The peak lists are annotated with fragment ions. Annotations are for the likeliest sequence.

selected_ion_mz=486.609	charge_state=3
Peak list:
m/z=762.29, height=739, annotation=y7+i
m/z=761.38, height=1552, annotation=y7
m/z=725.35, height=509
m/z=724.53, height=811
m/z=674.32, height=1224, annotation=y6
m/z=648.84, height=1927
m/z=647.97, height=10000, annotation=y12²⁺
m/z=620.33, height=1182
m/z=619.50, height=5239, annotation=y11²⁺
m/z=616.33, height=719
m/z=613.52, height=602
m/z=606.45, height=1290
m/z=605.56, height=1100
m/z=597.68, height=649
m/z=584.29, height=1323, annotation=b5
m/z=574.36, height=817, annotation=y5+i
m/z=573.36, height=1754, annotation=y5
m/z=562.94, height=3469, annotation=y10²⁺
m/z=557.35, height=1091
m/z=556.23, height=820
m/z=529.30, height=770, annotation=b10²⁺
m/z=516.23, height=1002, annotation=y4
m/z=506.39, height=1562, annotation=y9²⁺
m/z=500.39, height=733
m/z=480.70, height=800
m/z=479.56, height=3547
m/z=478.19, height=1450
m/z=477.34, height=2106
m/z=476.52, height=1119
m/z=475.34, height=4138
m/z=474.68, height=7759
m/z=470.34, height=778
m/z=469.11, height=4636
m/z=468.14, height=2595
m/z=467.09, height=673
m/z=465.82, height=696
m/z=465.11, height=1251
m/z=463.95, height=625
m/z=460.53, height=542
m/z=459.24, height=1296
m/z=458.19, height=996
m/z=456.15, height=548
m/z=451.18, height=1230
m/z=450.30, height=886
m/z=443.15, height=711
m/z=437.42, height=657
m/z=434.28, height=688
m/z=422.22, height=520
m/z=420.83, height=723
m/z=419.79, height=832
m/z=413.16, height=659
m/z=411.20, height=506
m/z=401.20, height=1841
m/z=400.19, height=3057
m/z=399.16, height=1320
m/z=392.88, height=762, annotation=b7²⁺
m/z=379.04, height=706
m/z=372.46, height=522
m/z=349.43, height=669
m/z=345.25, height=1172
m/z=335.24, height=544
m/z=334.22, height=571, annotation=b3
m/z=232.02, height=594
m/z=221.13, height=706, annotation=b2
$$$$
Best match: YGLLHISTGDLLR, probability 0.99
Mods: none; Calculated monoisotopic mass: 1456.8038 Da; Explained intensity: 33%; Bonds covered: 10 of 12; Taxon: Ceratopteris richardii; Measured neutral mass: 1456.805 Da

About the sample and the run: In terms of species, the sample is from Ceratopteris richardii. Recorded for this sample: run type: fraction series; material: frond extract; extract: native extract, size exclusion chromatography. Proteins were proteolysed with trypsin. Instrument for these spectra: Orbitrap Fusion. Expect fragment mass errors of up to 0.5 m/z.